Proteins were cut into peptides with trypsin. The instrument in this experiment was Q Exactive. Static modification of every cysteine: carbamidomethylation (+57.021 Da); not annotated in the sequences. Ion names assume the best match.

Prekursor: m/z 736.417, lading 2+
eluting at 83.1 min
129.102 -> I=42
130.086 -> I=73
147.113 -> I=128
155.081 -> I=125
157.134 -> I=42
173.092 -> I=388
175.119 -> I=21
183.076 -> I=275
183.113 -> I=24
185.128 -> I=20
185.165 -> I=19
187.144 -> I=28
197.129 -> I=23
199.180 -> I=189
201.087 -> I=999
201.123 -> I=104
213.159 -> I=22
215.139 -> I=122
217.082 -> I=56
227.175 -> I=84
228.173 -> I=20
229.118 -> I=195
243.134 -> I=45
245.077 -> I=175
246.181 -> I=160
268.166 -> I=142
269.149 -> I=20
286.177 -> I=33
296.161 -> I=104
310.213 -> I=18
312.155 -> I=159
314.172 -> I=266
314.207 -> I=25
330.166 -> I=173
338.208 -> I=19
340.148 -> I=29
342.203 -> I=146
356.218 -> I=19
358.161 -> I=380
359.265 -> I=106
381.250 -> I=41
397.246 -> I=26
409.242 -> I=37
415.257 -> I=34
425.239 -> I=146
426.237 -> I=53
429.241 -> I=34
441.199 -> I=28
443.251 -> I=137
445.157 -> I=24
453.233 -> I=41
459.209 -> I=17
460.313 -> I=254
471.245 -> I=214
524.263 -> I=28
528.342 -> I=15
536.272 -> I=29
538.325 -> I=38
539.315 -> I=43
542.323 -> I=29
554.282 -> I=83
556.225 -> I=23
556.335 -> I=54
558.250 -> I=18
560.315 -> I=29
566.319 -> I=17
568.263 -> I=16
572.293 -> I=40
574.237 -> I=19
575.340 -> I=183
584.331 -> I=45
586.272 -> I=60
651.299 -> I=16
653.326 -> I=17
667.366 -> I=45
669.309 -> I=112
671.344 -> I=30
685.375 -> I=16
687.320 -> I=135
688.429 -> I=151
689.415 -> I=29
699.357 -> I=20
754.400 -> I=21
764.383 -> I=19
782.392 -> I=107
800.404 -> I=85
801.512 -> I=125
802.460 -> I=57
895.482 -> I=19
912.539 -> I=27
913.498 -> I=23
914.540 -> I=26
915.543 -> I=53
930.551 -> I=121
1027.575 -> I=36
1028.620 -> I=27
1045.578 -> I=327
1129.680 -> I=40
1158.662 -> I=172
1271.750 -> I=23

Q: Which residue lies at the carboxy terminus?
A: Lysine, i.e. K.

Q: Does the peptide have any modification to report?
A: No reportable modification.

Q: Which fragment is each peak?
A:
ion	m/z
y_1	147.113
y_2	246.181
y_3	359.265
y_4	460.313
y_5	575.340
y_6	688.429
y_7	801.512
y_8	930.551
y_9	1045.578
y_10	1158.662
y_11	1271.750
b_2	201.087
b_3	314.172
y_1-H2O	129.102
y_1-NH3	130.086
y_2-H2O	228.173
y_8-H2O	912.539
y_9-H2O	1027.575
b_2-H2O	183.076
b_3-H2O	296.161
b_4-H2O	409.242
a_2	173.092
a_3	286.177
int AI-CO	157.134
int AI	185.128
int LV-CO	185.165
int TL-CO	187.144
int TL-H2O	197.129
int II-CO	199.180
int ID-CO	201.123
int LV	213.159
int TL	215.139
int DT	217.082
int II	227.175
int ID	229.118
int EL	243.134
int DE	245.077
int LDT-H2O	312.155
int TLV	314.207
int LDT	330.166
int ELL-H2O	338.208
int IDE-H2O	340.148
int IID	342.203
int ELL	356.218
int IDE	358.161
int LLDT	443.251
int IIDE	471.245

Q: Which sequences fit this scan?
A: EAIIDELLDTLVK [0.99]

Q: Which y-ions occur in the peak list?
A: y1, y2, y3, y4, y5, y6, y7, y8, y9, y10 and y11.

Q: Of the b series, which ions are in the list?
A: b2 and b3.

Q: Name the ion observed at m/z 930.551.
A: m/z 930.551 represents y_8, namely the last 8 residues (ELLDTLVK), charge 1+.